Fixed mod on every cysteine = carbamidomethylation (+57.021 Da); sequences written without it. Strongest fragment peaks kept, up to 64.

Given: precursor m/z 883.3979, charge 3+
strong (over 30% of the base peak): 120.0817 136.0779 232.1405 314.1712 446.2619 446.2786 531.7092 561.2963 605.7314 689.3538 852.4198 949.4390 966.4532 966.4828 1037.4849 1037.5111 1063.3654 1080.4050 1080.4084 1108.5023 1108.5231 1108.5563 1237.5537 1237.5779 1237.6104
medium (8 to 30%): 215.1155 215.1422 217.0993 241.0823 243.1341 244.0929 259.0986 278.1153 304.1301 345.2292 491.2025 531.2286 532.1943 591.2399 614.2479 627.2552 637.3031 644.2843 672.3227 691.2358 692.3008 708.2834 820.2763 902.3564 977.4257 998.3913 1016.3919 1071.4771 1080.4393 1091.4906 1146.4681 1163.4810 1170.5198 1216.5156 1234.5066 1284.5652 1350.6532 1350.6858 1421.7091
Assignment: QM[Oxidation]REM[Oxidation]EENFALEAANYQDTIGR
Conf.: confident, 99%
Modified residues: oxidation on M2 and oxidation on M5 | Chemical formula: C109H170N32O41S2 | Error: +2.9 ppm | Explained intensity: 61% | Protein: Vimentin (Vim, P20152) | Observed mass: 2647.172 Da
Identified fragments:
* 120.08 = F immonium
* 136.08 = Y immonium
* 215.12 = y2-NH3+
* 232.14 = y2+
* 243.13 = internal LE
* 244.09 = internal EN
* 278.12 = internal NY
* 314.17 = internal ALE
* 345.23 = y3+
* 446.28 = y4+
* 531.71 = b8-H2O++
* 532.19 = b8-NH3++
* 561.30 = y5+
* 605.73 = b9-NH3++
* 614.25 = b9++
* 644.28 = b5-CH4SO+
* 672.32 = y6-NH3+
* 689.35 = y6+
* 708.28 = b5+
* 852.42 = y7+
* 949.44 = y8-NH3+
* 966.45 = y8+
* 1037.51 = y9+
* 1063.37 = b8-NH3+
* 1080.41 = b8+
* 1091.49 = y10-NH3+
* 1108.52 = y10+
* 1163.48 = b9-CH4SO+
* 1237.55 = b21++
* 1237.58 = y11+
* 1350.65 = y12+
* 1421.71 = y13+

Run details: The sample was prepared from Mus musculus. Experimental condition: material: testis; genotype: pAcr-EGFP transgenic; extract: anti-GFP immunoprecipitation. Peptides were produced with trypsin as the protease. Spectrometer: TripleTOF 5600.